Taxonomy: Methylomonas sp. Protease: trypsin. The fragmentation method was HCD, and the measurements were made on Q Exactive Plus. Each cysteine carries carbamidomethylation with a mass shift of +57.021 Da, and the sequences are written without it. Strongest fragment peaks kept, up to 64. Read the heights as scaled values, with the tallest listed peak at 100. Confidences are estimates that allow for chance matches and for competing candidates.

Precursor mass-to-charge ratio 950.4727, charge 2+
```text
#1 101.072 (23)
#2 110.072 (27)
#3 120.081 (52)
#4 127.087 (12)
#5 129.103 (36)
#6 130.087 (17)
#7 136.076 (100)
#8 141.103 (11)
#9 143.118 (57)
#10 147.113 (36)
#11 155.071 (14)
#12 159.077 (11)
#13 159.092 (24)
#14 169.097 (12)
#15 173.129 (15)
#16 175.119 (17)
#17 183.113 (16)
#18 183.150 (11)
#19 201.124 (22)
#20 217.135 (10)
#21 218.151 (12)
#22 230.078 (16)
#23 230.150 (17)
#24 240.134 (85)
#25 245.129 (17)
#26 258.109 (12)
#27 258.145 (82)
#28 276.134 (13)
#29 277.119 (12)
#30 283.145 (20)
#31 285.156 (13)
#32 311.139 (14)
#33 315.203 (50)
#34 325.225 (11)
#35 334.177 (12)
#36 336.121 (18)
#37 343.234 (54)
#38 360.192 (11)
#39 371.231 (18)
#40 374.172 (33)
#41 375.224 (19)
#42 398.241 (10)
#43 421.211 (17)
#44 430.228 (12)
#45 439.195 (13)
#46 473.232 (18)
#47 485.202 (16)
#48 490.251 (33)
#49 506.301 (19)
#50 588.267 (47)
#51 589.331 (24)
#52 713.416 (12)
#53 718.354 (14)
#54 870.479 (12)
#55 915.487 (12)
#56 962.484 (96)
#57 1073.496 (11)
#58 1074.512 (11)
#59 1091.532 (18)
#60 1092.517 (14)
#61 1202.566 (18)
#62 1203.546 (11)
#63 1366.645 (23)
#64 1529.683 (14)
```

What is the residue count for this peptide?
Number of residues: 16.

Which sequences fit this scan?
1. LSGIYFQEPFEVDVEK (99%)

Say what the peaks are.
imm(Q)	101.072
imm(F)	120.081
y(1)-H2O	129.103
y(1)-NH3	130.087
imm(Y)	136.076
y(1)	147.113
a(2)	173.129
b(2)-H2O	183.113
b(2)	201.124
int(PF-CO)	217.135
a(3)	230.150
b(3)-H2O	240.134
int(PF)	245.129
int(QE)	258.109
b(3)	258.145
int(FQ)	276.134
int(FE)	277.119
int(YF-CO)	283.145
int(YF)	311.139
int(GIY)	334.177
a(4)	343.234
b(4)	371.231
int(EPF)	374.172
y(3)	375.224
int(SGIY)	421.211
int(YFQ)	439.195
y(4)	490.251
int(PFEVD)	588.267
y(8)	962.484
y(9)	1091.532
y(10)-NH3	1202.566
y(11)	1366.645

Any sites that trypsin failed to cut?
Zero.

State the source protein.
Type II secretion system protein GspD (A1356_20815, A0AA91D9K8, Methylomonas koyamae), residues 745 to 760; the same sequence is also encoded elsewhere (other genes: 1).

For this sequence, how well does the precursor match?
From the calculated m/z, 950.4724, an error of +0.3 ppm follows.